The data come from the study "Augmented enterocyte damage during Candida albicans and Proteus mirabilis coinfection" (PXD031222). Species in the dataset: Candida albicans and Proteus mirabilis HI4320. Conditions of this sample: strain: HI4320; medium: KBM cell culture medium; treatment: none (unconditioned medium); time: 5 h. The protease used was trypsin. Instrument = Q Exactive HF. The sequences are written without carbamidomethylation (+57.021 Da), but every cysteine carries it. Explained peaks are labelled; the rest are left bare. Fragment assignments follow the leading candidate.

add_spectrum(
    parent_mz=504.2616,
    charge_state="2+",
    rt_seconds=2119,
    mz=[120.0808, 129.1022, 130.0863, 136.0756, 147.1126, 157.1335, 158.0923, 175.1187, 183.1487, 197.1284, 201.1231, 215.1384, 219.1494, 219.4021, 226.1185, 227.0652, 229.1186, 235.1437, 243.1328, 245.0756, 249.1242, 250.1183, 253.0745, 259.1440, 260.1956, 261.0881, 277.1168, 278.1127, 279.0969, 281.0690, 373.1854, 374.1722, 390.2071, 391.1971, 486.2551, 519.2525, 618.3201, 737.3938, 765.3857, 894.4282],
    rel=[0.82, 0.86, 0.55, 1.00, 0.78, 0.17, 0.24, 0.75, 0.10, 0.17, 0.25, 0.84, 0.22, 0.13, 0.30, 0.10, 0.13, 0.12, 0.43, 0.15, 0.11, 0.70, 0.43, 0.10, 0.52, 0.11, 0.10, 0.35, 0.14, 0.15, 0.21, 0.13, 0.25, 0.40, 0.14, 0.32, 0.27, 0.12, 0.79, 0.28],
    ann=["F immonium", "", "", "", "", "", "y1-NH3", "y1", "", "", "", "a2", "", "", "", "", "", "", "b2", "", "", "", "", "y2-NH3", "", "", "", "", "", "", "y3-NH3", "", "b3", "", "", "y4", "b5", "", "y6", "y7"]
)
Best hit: IEFVENTR
Conf.: high, 99%
Elemental formula: C44H70N12O15 | Monoisotopic mass: 1006.5084 Da | Backbone bonds with an ion: 6 of 7 | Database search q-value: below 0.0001 | From protein: site-specific DNA-methyltransferase (adenine-specific) (PMI3142, B4F0V5) | Residues: 188-195 | Organism: Proteus mirabilis | Order not shown by the fragments: N6-T7